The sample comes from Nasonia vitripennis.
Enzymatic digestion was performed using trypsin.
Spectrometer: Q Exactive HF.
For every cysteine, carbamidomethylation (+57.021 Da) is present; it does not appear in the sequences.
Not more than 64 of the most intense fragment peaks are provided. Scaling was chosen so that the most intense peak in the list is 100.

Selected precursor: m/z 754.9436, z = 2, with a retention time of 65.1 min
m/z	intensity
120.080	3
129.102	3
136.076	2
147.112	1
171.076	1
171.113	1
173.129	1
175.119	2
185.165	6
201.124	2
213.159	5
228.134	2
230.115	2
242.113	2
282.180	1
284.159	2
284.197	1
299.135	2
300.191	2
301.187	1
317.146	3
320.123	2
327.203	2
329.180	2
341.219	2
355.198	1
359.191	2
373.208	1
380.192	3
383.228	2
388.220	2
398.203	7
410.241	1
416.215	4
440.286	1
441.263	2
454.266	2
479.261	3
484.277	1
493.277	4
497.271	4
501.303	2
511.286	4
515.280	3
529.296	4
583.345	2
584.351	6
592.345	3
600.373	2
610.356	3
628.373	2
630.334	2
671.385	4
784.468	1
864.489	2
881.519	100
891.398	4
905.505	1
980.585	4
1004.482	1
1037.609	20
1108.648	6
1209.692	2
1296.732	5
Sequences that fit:
- VLSTAGVPLSPGAALR, probability 0.99
PTMs: none; Chemical formula: C67H117N19O20; Theoretical neutral mass: 1507.8722 Da; Matched intensity: 74%; Bonds covered: 10 of 15; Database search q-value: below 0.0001
Peaks accounted for: 881.519 is y9 | 1037.609 is y11 | 584.351 is y6 | 1108.648 is y12 | 185.165 is a2 | 1296.732 is y14 | 213.159 is b2 | 511.286 is b6-H2O | 529.296 is b6 | 980.585 is y10 | 671.385 is y7 | 317.146 is internal STAG | 610.356 is b7-H2O | 329.180 is internal TAGV | 441.263 is y9 2+ | 1209.692 is y13 | 175.119 is y1 | 501.303 is a6 | 228.134 is internal AGV | 383.228 is b4-H2O | 628.373 is b7 | 600.373 is a7 | 864.489 is y9-NH3 | 230.115 is internal TAG | 454.266 is b5-H2O | 201.124 is internal LS | 242.113 is internal SPG | 300.191 is b3 | 355.198 is internal LSPG | 282.180 is b3-H2O | 410.241 is internal PGAAL | 373.208 is internal LSTA | 173.129 is internal LS-CO | 784.468 is y8